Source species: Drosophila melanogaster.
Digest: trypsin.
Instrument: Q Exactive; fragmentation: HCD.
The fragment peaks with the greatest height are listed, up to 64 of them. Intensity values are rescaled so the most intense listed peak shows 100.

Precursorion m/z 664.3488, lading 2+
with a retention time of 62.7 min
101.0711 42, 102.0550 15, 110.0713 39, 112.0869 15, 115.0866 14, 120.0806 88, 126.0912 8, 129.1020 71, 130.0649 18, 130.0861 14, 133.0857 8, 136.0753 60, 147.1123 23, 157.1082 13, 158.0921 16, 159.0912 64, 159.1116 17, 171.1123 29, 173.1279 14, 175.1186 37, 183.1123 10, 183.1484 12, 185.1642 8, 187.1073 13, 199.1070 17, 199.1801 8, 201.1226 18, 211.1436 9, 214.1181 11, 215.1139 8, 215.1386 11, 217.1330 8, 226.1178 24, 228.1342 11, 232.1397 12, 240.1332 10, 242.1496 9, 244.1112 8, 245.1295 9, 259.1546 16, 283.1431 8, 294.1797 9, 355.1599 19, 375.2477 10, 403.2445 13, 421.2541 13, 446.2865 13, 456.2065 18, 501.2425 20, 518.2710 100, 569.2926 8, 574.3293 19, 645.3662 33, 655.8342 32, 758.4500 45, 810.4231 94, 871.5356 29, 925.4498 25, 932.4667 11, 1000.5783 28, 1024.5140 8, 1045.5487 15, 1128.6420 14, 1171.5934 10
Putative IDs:
#1 RFVN[Deamidated]FVQGFGR - 99%
PTMs: deamidation on N4
Monoisotopic mass: 1326.6833 Da
Explained intensity: 39%
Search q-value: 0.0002
Protein's organism: Drosophila melanogaster
Ions assigned:
101.0711 42 <imm Q>, 102.0550 15 <?>, 110.0713 39 <?>, 112.0869 15 <imm R-NH3>, 115.0866 14 <?>, 120.0806 88 <imm F>, 126.0912 8 <?>, 129.1020 71 <?>, 130.0649 18 <?>, 130.0861 14 <?>, 133.0857 8 <?>, 136.0753 60 <?>, 147.1123 23 <?>, 157.1082 13 <y(1)-H2O>, 158.0921 16 <y(1)-NH3>, 159.0912 64 <?>, 159.1116 17 <?>, 171.1123 29 <?>, 173.1279 14 <?>, 175.1186 37 <y(1)>, 183.1123 10 <?>, 183.1484 12 <?>, 185.1642 8 <?>, 187.1073 13 <?>, 199.1070 17 <?>, 199.1801 8 <?>, 201.1226 18 <?>, 211.1436 9 <?>, 214.1181 11 <?>, 215.1139 8 <y(2)-NH3>, 215.1386 11 <?>, 217.1330 8 <?>, 226.1178 24 <?>, 228.1342 11 <?>, 232.1397 12 <y(2)>, 240.1332 10 <?>, 242.1496 9 <?>, 244.1112 8 <?>, 245.1295 9 <?>, 259.1546 16 <?>, 283.1431 8 <?>, 294.1797 9 <?>, 355.1599 19 <?>, 375.2477 10 <a(3)>, 403.2445 13 <b(3)>, 421.2541 13 <?>, 446.2865 13 <?>, 456.2065 18 <?>, 501.2425 20 <b(4)-NH3>, 518.2710 100 <b(4)>, 569.2926 8 <?>, 574.3293 19 <?>, 645.3662 33 <?>, 655.8342 32 <precursor-NH3++>, 758.4500 45 <?>, 810.4231 94 <y(7)>, 871.5356 29 <?>, 925.4498 25 <y(8)>, 932.4667 11 <b(8)-NH3>, 1000.5783 28 <?>, 1024.5140 8 <y(9)>, 1045.5487 15 <?>, 1128.6420 14 <?>, 1171.5934 10 <y(10)>